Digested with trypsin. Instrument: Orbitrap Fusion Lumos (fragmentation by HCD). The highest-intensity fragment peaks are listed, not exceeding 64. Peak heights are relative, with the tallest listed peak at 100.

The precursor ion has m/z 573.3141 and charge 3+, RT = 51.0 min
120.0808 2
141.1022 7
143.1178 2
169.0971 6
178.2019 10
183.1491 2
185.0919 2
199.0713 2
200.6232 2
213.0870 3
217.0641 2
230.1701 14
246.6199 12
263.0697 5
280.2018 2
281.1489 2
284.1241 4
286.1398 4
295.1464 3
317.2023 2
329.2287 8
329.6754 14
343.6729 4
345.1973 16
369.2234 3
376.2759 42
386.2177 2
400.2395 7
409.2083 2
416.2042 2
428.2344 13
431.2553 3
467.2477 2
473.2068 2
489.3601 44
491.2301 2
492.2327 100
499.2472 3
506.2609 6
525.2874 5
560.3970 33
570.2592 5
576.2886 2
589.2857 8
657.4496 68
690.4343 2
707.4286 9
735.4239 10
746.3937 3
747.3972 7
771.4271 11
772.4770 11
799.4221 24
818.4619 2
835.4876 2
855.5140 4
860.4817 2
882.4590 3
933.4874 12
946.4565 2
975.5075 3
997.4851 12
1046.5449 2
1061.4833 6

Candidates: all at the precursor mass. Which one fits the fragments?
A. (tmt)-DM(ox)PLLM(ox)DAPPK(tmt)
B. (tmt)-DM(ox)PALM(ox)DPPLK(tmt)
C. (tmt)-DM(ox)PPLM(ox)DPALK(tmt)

Answer: C ((tmt)-DM(ox)PPLM(ox)DPALK(tmt)). Count of matched b and y ions: 4 for A, 5 for B and 12 for C.

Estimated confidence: 0.99
Fragment annotation: 492.2327 b2+ | 657.4496 y4+ | 489.3601 y2+ | 376.2759 y1+ | 560.3970 y3+ | 799.4221 b5+ | 345.1973 b1+ | 230.1701 whole tag | 428.2344 b2-CH4SO+ | 997.4851 b7-CH4SO+ | 772.4770 y5+ | 771.4271 a5+ | 735.4239 b5-CH4SO+ | 589.2857 b3+ | 329.2287 y4++ | 141.1022 int(PA-CO) | 169.0971 int(PA) | 1061.4833 b7+ | 263.0697 int(M(ox)D) | 525.2874 b3-CH4SO+ | 570.2592 int(PPLM(ox)D) | 284.1241 int(DPA) | 855.5140 y6-CH4SO+ | 882.4590 b6-CH4SO+ | 213.0870 int(DP) | 185.0919 int(DP-CO) | 317.2023 a1+ | 473.2068 int(PLM(ox)D) | 946.4565 b6+